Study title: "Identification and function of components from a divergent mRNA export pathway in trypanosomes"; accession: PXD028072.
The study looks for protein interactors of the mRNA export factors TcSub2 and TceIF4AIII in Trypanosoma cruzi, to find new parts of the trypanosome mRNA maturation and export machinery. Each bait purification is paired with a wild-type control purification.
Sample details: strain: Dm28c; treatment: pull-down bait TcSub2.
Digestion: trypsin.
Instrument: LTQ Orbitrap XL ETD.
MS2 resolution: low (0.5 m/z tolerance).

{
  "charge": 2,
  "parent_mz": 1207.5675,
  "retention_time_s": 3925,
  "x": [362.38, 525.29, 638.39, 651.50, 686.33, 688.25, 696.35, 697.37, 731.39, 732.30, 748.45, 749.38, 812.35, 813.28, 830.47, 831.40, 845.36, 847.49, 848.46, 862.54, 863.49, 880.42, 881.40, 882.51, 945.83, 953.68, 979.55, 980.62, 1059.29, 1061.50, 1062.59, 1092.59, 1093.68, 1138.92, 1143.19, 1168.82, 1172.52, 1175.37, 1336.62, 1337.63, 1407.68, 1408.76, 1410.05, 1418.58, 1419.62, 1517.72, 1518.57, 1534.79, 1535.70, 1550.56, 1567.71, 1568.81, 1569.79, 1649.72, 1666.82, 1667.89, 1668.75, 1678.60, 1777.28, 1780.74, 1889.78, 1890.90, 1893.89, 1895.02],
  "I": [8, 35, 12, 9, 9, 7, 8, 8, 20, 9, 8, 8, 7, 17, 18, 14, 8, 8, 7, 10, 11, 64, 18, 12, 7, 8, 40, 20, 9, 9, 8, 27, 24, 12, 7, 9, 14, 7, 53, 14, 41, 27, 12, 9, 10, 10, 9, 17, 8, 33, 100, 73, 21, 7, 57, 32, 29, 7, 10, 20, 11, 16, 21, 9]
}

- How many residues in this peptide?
  Residue count: 21.

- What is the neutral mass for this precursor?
  Applying (m/z − 1.00728) × 2 yields 2413.120 Da.

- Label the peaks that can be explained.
  362.38  y4
525.29  y5 +Y
638.39  y6 +I
880.42  y8 +NQ
979.55  y9 +V
1092.59  y10 +I
1336.62  y12 +ED
1407.68  y13 +A
1567.71  y14 +C[+57.0215]
1666.82  y15 +V
1893.89  y17 +NI
847.49  b7
1534.79  b13
1889.78  b16 +NQI
749.38  y7-NH3
863.49  y8-NH3
1649.72  y15-NH3
731.39  b6-NH3
830.47  b7-NH3
1061.50  b9-NH3
1418.58  b12-NH3
1517.72  b13-NH3
732.30  b6-NH3 iso1
881.40  y8 iso1
980.62  y9 iso1
1093.68  y10 iso1
1337.63  y12 iso1
1408.76  y13 iso1
1419.62  b12-NH3 iso1
1518.57  b13-NH3 iso1
1535.70  b13 iso1
1568.81  y14 iso1
1667.89  y15 iso1
1895.02  y17 iso1

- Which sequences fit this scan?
  * YNNENIVC[+57.0215]AEDIVNQIYTGGK, probability 99%